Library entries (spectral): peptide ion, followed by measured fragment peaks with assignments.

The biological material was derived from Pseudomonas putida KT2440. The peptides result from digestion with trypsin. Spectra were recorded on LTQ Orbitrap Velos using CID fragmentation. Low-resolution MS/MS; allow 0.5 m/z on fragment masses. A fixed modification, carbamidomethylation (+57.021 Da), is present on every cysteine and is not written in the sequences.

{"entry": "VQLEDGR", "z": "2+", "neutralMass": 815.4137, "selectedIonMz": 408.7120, "mz_values": [154.10, 157.07, 173.04, 175.01, 185.06, 187.04, 193.91, 201.09, 211.02, 212.00, 215.14, 227.27, 228.20, 229.13, 232.23, 233.22, 240.13, 263.14, 264.16, 270.11, 283.22, 295.17, 296.96, 302.16, 310.57, 312.31, 314.33, 316.84, 320.17, 321.34, 322.74, 324.11, 326.19, 327.08, 337.18, 338.11, 340.10, 341.32, 344.94, 346.00, 347.20, 348.53, 349.17, 349.95, 351.09, 353.05, 355.06, 355.94, 357.20, 359.20, 360.17, 362.03, 363.21, 364.45, 365.35, 366.08, 367.00, 367.99, 372.20, 373.06, 374.06, 375.42, 376.55, 378.42, 381.25, 382.27, 383.86, 387.29, 391.01, 426.04, 427.03, 445.38, 470.35, 476.19, 477.20, 488.21, 504.29, 531.31, 532.31, 533.27, 569.24, 572.21, 575.45, 585.27, 587.32, 589.20, 590.14, 591.11, 599.17, 603.28, 614.37, 616.24, 632.32, 633.23, 646.34, 700.39, 701.23, 704.37, 717.47, 718.21], "intensity_values": [2, 3, 2, 5, 3, 7, 6, 2, 12, 3, 2, 3, 45, 8, 14, 2, 2, 12, 2, 2, 2, 2, 2, 3, 3, 3, 2, 2, 2, 3, 2, 4, 2, 3, 4, 3, 2, 7, 10, 7, 8, 4, 3, 10, 7, 2, 5, 2, 2, 5, 3, 4, 3, 4, 3, 2, 8, 5, 5, 9, 6, 6, 3, 4, 6, 3, 2, 3, 3, 3, 2, 3, 3, 25, 6, 3, 3, 3, 2, 2, 2, 2, 2, 5, 2, 100, 30, 2, 4, 12, 2, 3, 3, 16, 2, 7, 3, 4, 3, 2], "label": ["", "", "", "", "", "", "", "", "b2-NH3+", "", "", "", "b2+", "", "y2+", "", "", "", "", "", "", "", "", "", "", "", "", "", "", "", "", "", "", "", "", "", "", "b3+", "", "", "y3+", "", "", "", "", "", "", "", "", "", "", "", "", "", "", "", "", "", "", "", "", "", "", "", "", "", "", "", "", "", "", "", "b4+", "y4+", "y4+ isotope", "", "", "", "", "", "", "", "", "b5+", "", "y5+", "y5+ isotope", "", "", "", "", "", "", "", "", "", "", "", "y6+", ""]}
ID confidence: 0.99

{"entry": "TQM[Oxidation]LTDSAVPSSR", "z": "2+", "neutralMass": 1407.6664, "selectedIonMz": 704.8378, "mz_values": [227.20, 244.16, 313.24, 348.29, 390.22, 446.19, 447.36, 466.20, 470.04, 473.37, 497.92, 515.07, 536.67, 538.50, 544.43, 545.25, 546.16, 558.92, 563.53, 573.08, 577.27, 581.38, 582.50, 588.95, 591.01, 591.92, 592.70, 595.01, 599.51, 600.92, 602.85, 605.20, 608.68, 611.07, 613.68, 614.99, 615.80, 617.02, 620.14, 623.95, 624.84, 625.87, 627.76, 628.67, 632.73, 636.93, 638.45, 640.38, 641.44, 643.12, 645.90, 646.97, 647.96, 649.31, 650.52, 656.16, 657.23, 659.65, 660.46, 661.30, 664.06, 665.02, 666.69, 667.48, 668.75, 669.69, 671.96, 673.44, 675.56, 676.42, 677.79, 678.69, 680.60, 682.58, 686.74, 687.68, 696.59, 716.57, 722.63, 739.63, 741.33, 758.67, 793.56, 818.19, 846.24, 864.38, 881.59, 897.96, 920.25, 928.37, 945.36, 946.30, 963.37, 964.40, 1032.24, 1161.34, 1179.39, 1180.45, 1234.34, 1353.60], "intensity_values": [5, 8, 6, 7, 6, 100, 20, 5, 7, 6, 9, 5, 6, 6, 7, 21, 6, 9, 6, 5, 17, 11, 9, 6, 14, 5, 5, 5, 12, 11, 16, 5, 11, 6, 6, 8, 13, 25, 5, 9, 8, 12, 8, 8, 18, 19, 5, 14, 6, 6, 13, 22, 10, 5, 25, 11, 16, 12, 15, 25, 6, 16, 12, 10, 61, 32, 7, 14, 5, 9, 30, 27, 6, 10, 32, 14, 7, 10, 5, 9, 6, 5, 5, 5, 10, 9, 5, 8, 8, 10, 14, 15, 65, 21, 7, 6, 9, 10, 5, 5], "label": ["", "y2-H2O+", "", "", "", "y4+", "y4+ isotope", "", "", "", "", "", "", "", "", "y5+", "y5+ isotope", "", "", "b5-H2O+", "", "", "", "", "", "", "", "", "", "", "", "", "", "", "", "", "", "", "", "", "", "", "", "", "", "", "", "", "", "", "", "", "", "", "", "", "", "", "", "", "", "", "", "", "", "", "", "", "", "", "", "", "", "", "", "", "", "", "", "", "", "", "", "", "b8-H2O+", "b8+", "", "", "", "", "b9-H2O+", "b9-NH3+", "b9+", "b9+ isotope", "", "", "y11+", "", "b12+", ""]}
ID confidence: 0.99

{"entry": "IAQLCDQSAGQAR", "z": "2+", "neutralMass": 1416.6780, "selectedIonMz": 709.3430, "mz_values": [246.39, 313.24, 331.51, 373.28, 413.40, 427.45, 431.27, 454.34, 458.30, 473.27, 475.21, 476.30, 479.81, 492.38, 496.22, 502.36, 510.88, 543.11, 553.19, 571.10, 574.52, 580.45, 581.22, 586.64, 589.32, 590.35, 592.64, 594.47, 608.18, 608.94, 609.97, 611.92, 612.88, 613.86, 617.76, 619.47, 621.63, 623.44, 626.48, 628.80, 629.71, 631.93, 632.74, 638.54, 639.31, 641.34, 643.10, 645.06, 646.95, 647.94, 650.01, 650.90, 652.95, 654.07, 654.98, 656.03, 658.05, 660.81, 662.66, 663.70, 665.13, 665.93, 666.75, 668.06, 669.13, 669.80, 670.90, 672.76, 673.71, 674.44, 677.35, 678.19, 678.93, 680.59, 681.60, 682.64, 683.82, 690.53, 691.53, 696.50, 717.30, 718.43, 726.42, 727.53, 728.50, 811.41, 812.43, 832.37, 833.31, 904.57, 913.39, 951.46, 992.24, 993.22, 1105.31, 1119.31, 1137.11, 1271.40, 1304.33, 1334.89], "intensity_values": [24, 10, 15, 11, 20, 10, 28, 15, 14, 13, 17, 13, 15, 16, 17, 27, 10, 10, 36, 11, 9, 9, 13, 11, 59, 24, 14, 9, 36, 42, 18, 32, 39, 28, 10, 15, 12, 24, 11, 22, 27, 14, 22, 14, 15, 21, 26, 19, 10, 43, 11, 31, 18, 18, 19, 15, 13, 32, 13, 12, 28, 32, 24, 23, 13, 10, 22, 84, 100, 12, 16, 10, 17, 32, 43, 44, 16, 34, 34, 10, 27, 9, 9, 24, 15, 9, 17, 32, 18, 14, 11, 12, 43, 30, 37, 11, 9, 11, 12, 14], "label": ["", "b3+", "", "", "", "", "y4+", "", "", "", "", "", "", "", "", "y5+", "", "", "y10++", "", "", "", "", "", "y6+", "y6+ isotope", "", "", "", "", "", "", "", "", "", "", "", "", "", "", "", "", "", "", "", "", "", "", "", "", "", "", "y12++", "", "", "", "", "", "", "", "", "", "", "", "", "", "", "", "", "", "", "", "", "", "", "", "", "", "", "", "y7+", "y7+ isotope", "", "", "", "b7-H2O+", "b7-NH3+", "y8+", "y8+ isotope", "", "", "", "y9+", "y9+ isotope", "y10+", "", "", "", "", ""]}
ID confidence: 0.99

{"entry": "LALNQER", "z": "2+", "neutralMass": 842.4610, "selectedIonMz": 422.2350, "mz_values": [157.01, 171.11, 175.19, 185.01, 186.05, 191.06, 211.12, 219.10, 225.30, 228.05, 237.15, 243.28, 246.16, 253.19, 254.16, 264.30, 271.31, 272.20, 298.27, 299.31, 303.28, 304.26, 306.32, 307.30, 308.93, 312.64, 313.71, 318.40, 321.57, 322.35, 325.26, 327.64, 328.42, 330.31, 336.31, 337.28, 339.07, 341.31, 345.27, 347.51, 348.40, 349.40, 350.34, 353.23, 354.72, 357.30, 359.28, 360.34, 361.24, 362.21, 363.45, 364.35, 365.56, 366.26, 368.35, 371.58, 372.33, 376.22, 378.40, 379.22, 381.02, 382.16, 383.55, 384.48, 385.32, 386.17, 387.01, 388.13, 389.47, 390.65, 391.42, 394.17, 395.26, 396.19, 399.08, 432.19, 472.21, 479.32, 485.17, 503.26, 523.29, 529.30, 540.29, 545.16, 546.18, 547.19, 553.15, 575.04, 601.37, 616.36, 626.34, 642.22, 659.27, 660.31, 669.35, 670.40, 673.31, 674.31, 730.24, 731.28], "intensity_values": [23, 11, 12, 32, 5, 16, 4, 14, 5, 15, 4, 4, 11, 9, 4, 6, 6, 6, 8, 7, 5, 15, 4, 4, 4, 5, 15, 4, 11, 6, 5, 38, 12, 33, 4, 9, 8, 6, 4, 6, 12, 6, 4, 5, 4, 8, 33, 4, 5, 5, 19, 5, 7, 18, 4, 5, 10, 6, 8, 6, 10, 6, 9, 4, 12, 25, 18, 4, 9, 15, 14, 7, 10, 5, 4, 14, 17, 5, 5, 5, 6, 5, 5, 27, 73, 15, 4, 5, 4, 6, 53, 4, 100, 38, 5, 5, 30, 13, 45, 19], "label": ["y1-H2O+ or a2+", "", "y1+", "b2+", "", "", "", "", "", "", "", "", "", "", "", "", "", "", "", "", "", "", "", "", "", "", "", "", "", "", "", "", "", "y5++", "", "", "", "", "", "", "", "", "", "", "", "", "", "", "", "", "", "", "", "", "", "", "", "", "", "", "", "", "", "", "", "", "", "", "", "", "", "b4-H2O+", "b4-NH3+", "", "", "y3+", "", "", "", "", "b5-NH3+", "", "b5+", "", "y4+", "y4+ isotope", "", "", "", "", "", "y5-NH3+", "y5+", "y5+ isotope", "b6+", "", "", "", "y6+", "y6+ isotope"]}
ID confidence: 0.99